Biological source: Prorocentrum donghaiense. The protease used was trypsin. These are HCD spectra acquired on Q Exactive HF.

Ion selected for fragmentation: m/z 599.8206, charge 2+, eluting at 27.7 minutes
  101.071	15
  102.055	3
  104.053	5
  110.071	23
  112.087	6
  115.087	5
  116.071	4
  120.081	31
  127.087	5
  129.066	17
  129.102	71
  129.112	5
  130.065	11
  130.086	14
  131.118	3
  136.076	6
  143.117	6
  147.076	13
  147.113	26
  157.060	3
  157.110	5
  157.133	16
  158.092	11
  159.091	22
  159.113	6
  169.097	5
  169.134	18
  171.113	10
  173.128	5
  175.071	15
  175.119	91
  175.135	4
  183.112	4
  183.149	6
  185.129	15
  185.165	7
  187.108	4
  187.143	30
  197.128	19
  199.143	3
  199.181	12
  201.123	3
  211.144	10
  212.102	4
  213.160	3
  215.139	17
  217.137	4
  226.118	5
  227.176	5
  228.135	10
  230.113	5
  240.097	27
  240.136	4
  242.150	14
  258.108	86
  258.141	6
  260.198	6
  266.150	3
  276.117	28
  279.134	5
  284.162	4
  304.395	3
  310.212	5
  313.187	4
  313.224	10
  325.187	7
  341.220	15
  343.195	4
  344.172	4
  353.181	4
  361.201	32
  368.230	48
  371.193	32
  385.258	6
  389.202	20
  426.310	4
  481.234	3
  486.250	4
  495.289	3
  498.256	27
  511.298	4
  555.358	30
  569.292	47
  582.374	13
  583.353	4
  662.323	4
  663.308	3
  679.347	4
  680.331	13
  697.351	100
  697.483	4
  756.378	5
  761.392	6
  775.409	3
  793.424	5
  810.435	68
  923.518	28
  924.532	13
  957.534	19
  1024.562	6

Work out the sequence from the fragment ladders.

Precursor m/z 599.8206, charge 2+, neutral mass 1197.627 Da.

y ladder (C-terminus first), start = water + proton (19.018):
y1 175.119: +156.101 = R
y2 361.201: +186.082 = W
y3 498.256: +137.055 = H
y4 569.292: +71.036 = A
y5 697.351: +128.059 = Q
y6 810.435: +113.084 = L/I
y7 923.518: +113.083 = L/I
y8 1024.562: +101.044 = T
From the final y ion to the whole peptide (MH+): 174.07 = perhaps S + S

Start at 1.007 (a proton) and follow the b series from the N-terminus:
b2 175.071: +174.064 = a gap that may be A + C, or S + S (this step gives no order)
b3 276.117: +101.046 = T
b4 389.202: +113.085 = L/I

These singly charged ions give only part of the sequence: [174.064]TLLQAHWR. I and L are not distinguished.

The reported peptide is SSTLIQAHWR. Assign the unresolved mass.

174.064: SS, 174.064 by calculation
Its calculated mass is 1197.625 Da, and the precursor gives 1197.627.

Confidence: very strong
Peak labels:
101.071,Imm-Q
110.071,Imm-H
112.087,Imm-R-NH3
129.112,Imm-R
147.076,a2
157.060,b2-H2O
157.110,y1-H2O
158.092,y1-NH3
159.091,Imm-W
175.071,b2
175.119,y1
187.143,TL-CO internal
197.128,TL-H2O internal
199.181,LI-CO internal
215.139,TL internal
227.176,LI internal
242.150,IQ internal
258.108,b3-H2O
276.117,b3
313.187,IQA internal
344.172,y2-NH3
361.201,y2
371.193,b4-H2O
389.202,b4
481.234,y3-NH3
498.256,y3
569.292,y4
680.331,y5-NH3
697.351,y5
810.435,y6
923.518,y7
1024.562,y8